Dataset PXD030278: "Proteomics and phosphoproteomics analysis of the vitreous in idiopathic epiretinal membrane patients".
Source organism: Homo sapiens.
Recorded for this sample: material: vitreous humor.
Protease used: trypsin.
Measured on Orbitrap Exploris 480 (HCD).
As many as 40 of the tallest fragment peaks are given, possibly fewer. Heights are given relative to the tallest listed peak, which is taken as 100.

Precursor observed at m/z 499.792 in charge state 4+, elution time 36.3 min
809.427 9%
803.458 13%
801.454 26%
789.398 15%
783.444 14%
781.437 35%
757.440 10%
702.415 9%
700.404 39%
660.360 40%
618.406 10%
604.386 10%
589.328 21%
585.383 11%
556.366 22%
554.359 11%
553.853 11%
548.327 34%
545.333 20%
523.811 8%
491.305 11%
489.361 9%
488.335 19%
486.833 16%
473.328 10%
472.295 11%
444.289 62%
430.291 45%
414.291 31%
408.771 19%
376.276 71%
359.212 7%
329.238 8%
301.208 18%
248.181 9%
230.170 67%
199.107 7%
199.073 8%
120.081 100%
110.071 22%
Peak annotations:
376.276	y1+
489.361	y2+
618.406	y3+
488.335	y4++
553.853	y5++
604.386	y6++
301.208	b1+
414.291	b2+
545.333	b3+
660.360	b4+
789.398	b5+
230.170	cleaved tag
554.359	y5++ M+1
Best candidate: [TMT6plex]-ALMDETMK[TMT6plex]ELK[TMT6plex] [99%]
Elemental formula: C79[13C]12H157N16[15N]3O25S2 | Calculated mass: 1995.1353 Da | Explained intensity: 36% | Source protein: Apolipoprotein E (APOE, P02649) | Protein's organism: Homo sapiens | Observed mass: 1995.139 Da | Order taken from the database: none